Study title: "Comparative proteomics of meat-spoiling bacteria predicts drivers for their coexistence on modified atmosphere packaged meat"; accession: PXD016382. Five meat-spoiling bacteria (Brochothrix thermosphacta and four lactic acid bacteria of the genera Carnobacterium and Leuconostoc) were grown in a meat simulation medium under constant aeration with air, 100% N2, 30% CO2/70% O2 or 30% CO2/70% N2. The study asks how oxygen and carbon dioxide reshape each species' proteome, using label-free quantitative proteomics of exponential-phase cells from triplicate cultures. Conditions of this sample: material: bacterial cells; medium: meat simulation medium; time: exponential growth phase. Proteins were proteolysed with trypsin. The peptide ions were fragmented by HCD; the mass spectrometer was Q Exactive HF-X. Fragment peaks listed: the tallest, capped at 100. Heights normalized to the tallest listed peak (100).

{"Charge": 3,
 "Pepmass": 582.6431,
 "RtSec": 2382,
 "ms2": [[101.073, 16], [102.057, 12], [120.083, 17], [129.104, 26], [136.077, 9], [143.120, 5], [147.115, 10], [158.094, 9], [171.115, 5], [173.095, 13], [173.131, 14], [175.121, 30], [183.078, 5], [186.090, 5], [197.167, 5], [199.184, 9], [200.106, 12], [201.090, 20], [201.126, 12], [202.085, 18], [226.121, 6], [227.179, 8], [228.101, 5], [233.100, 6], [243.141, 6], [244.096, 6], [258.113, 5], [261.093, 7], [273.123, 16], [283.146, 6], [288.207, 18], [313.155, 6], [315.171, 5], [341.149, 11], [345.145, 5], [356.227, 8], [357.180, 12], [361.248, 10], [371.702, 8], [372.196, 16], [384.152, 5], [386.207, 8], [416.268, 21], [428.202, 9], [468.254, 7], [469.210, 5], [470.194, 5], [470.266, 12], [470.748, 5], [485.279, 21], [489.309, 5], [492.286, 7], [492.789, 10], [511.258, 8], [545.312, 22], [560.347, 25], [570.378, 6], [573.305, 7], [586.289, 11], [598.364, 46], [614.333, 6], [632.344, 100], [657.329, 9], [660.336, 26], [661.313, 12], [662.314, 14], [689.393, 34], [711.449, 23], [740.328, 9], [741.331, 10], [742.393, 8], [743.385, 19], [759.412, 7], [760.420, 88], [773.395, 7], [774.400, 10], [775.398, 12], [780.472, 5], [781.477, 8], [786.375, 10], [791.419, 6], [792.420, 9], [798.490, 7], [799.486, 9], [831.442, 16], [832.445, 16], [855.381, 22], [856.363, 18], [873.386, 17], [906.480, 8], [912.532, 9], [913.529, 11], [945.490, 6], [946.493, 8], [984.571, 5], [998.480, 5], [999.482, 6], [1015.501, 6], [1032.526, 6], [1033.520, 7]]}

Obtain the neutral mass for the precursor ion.
Applying (m/z − 1.00728) × 3 yields 1744.907 Da.

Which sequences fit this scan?
AEDKAAAESLAEAQTLK, 0.99

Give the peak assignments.
imm(Q) (101.073), imm(E) (102.057), y1-H2O (129.104), y1 (147.115), a2 (173.095), b2-H2O (183.078), b2 (201.090), int DKA (315.171), y3 (361.248), int DKAA (386.207), b9-H2O 2+ (428.202), y4 (489.309), y5 (560.347), b6 (586.289), b7 (657.329), y6 (689.393), y7 (760.420), b8 (786.375)

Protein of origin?
Large ribosomal subunit protein bL9 (rplI, A0AB35G1X6, Leuconostoc gelidum), residues 53 to 69; the same sequence is also encoded elsewhere (other genes: 1).

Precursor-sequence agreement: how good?
Calculated m/z: 582.6354; error: +13.3 ppm.